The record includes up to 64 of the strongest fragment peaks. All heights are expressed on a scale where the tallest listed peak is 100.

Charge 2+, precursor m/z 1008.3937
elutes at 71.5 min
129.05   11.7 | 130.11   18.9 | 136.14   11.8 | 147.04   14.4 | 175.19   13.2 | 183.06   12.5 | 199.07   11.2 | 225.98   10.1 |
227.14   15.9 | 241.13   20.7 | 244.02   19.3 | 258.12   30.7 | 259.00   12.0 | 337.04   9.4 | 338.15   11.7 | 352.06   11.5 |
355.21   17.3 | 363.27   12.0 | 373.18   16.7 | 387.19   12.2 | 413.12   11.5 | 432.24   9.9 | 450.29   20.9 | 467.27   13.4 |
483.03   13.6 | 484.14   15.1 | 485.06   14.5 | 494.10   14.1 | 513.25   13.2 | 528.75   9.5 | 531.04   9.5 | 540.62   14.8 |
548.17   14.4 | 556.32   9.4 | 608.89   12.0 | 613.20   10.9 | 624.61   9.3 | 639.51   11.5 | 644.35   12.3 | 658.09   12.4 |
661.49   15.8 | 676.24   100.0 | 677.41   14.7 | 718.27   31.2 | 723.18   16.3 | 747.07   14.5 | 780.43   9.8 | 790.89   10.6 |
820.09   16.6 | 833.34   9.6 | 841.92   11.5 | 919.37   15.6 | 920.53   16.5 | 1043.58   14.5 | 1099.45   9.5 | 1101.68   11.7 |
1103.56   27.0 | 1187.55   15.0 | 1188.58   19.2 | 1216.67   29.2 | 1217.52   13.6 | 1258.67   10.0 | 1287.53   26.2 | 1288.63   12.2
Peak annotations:
mz,ion
147.04,y1
363.27,y3
450.29,y4
676.24,y6
919.37,y8
373.18,b3
129.05,y1-H2O
130.11,y1-NH3
258.12,y2-H2O
432.24,y4-H2O
1103.56,y10-H3PO4
1216.67,y11-H3PO4
1287.53,y12-H3PO4
227.14,b2-H2O
355.21,b3-H2O
484.14,b4-H2O
613.20,b5-H2O
677.41,y6 13C
1217.52,y11-H3PO4 13C
1288.63,y12-H3PO4 13C
Peptide: EDQEEALS(+79.97)DNEPESSEK (0.99)
Calculated monoisotopic mass: 2014.7528 Da; Error: +9.9 ppm; Cleavages seen: 6 of 16; Protein: Eisosome protein SEG2 (SEG2, P34250); Stretches of unproven order: E1-Q3, E4-D9, N10-E11, P12-E13, S15-E16

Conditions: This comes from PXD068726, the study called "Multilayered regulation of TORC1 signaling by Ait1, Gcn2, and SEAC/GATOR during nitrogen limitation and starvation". This sample is of Saccharomyces cerevisiae origin. Proteins were cut into peptides with trypsin. The experiment used Orbitrap Fusion Lumos as its mass spectrometer. Expect fragment mass errors of up to 0.5 m/z.